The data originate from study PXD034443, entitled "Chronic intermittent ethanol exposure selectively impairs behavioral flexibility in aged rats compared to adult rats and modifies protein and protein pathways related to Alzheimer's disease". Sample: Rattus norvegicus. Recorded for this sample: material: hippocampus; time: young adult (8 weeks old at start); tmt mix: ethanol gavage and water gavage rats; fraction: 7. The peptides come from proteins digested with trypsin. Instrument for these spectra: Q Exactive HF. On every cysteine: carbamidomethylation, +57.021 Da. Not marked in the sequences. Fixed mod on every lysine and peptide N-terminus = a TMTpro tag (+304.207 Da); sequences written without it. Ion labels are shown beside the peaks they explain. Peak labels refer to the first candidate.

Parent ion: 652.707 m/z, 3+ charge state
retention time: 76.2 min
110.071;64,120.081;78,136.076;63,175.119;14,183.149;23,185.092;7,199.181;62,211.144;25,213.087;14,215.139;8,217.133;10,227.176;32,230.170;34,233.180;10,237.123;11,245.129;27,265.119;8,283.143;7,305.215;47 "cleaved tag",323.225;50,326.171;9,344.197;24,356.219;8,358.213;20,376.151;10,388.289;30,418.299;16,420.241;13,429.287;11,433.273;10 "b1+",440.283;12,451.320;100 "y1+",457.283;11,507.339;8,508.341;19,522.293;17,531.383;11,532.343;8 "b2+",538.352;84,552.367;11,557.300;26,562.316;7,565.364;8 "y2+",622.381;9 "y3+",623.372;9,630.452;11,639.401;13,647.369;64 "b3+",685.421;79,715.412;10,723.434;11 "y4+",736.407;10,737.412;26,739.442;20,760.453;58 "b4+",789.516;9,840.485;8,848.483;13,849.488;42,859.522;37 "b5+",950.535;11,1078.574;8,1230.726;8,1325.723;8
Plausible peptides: {"QVDIVITCTGNK": 0.99}
Mods: only the fixed ones | Monoisotopic mass: 1955.1007 Da | Intensity explained: 23% | Bonds covered: 9 of 11 | Organism: Rattus norvegicus | Neutral mass: 1955.099 Da | Order taken from the database: I6-C8